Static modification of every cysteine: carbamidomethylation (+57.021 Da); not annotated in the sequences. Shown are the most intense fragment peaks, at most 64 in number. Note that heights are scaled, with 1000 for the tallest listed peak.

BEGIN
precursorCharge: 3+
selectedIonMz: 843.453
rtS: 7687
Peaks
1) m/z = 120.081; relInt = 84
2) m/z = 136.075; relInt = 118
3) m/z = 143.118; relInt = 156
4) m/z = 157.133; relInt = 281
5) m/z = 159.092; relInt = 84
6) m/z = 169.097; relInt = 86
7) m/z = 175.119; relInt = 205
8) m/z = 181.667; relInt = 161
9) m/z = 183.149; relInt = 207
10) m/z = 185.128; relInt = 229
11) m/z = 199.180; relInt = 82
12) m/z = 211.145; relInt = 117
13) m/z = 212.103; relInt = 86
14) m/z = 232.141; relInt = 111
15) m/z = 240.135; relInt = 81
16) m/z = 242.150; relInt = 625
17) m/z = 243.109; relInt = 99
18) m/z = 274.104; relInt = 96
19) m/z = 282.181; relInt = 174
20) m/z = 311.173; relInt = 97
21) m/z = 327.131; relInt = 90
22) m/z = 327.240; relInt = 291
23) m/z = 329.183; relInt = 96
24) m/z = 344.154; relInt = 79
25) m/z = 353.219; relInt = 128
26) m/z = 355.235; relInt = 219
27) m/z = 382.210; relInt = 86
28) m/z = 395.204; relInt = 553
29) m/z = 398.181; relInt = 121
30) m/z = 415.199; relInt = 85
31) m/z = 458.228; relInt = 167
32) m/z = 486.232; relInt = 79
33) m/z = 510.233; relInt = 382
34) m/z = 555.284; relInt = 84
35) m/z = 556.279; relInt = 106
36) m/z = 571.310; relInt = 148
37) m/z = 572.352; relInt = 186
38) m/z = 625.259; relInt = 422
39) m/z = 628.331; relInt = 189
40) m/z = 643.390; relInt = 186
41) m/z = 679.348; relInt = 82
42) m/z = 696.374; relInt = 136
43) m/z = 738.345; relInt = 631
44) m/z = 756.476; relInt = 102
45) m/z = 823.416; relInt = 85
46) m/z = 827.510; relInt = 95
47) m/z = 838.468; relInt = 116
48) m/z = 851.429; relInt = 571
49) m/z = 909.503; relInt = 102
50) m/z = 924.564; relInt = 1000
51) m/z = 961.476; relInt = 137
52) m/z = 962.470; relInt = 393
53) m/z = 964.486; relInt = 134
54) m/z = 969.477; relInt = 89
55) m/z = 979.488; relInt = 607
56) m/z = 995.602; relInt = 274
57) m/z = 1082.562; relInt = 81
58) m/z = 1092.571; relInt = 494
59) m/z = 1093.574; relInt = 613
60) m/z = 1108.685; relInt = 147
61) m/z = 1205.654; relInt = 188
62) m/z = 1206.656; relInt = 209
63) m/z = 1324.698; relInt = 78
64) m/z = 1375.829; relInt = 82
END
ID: ALGISADPIAATNQLIQLLDDYGR
Conf.: almost certain, 99%
Mods: none
Share of listed intensity explained: 62%
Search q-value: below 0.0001
Taxon: Mycobacterium tuberculosis
Precursor neutral mass: 2527.337 Da
Matched peaks: 175.119: y1, 232.141: y2, 395.204: y3, 510.233: y4, 625.259: y5, 738.345: y6, 851.429: y7, 979.488: y8, 1092.571: y9, 1205.654: y10, 185.128: b2, 242.150: b3, 355.235: b4, 628.331: b7, 838.468: b9, 909.503: b10, 961.476: y8-H2O, 157.133: a2, 327.240: a4, 183.149: PI-CO internal, 211.145: PI internal, 243.109: NQ internal, 274.104: SAD internal, 282.181: PIA internal, 329.183: GISA internal, 344.154: TNQ internal, 353.219: PIAA internal, 136.075: Y immonium, 1093.574: y9 isotope, 1206.656: y10 isotope
Another precursor seems to contribute: IDTQLPNWWGPILAPALAGVGALR (3+, m/z 843.80): 458.228: b4, 571.310: b5, 572.352: y6, 643.390: y7, 756.476: y8, 827.510: y9, 924.564: y10, 995.602: y11, 1108.685: y12

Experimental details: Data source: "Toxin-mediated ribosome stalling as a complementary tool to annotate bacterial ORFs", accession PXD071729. This sample is of Mycobacterium tuberculosis H37Rv origin. Cleaved with trypsin. Instrument | Orbitrap Eclipse.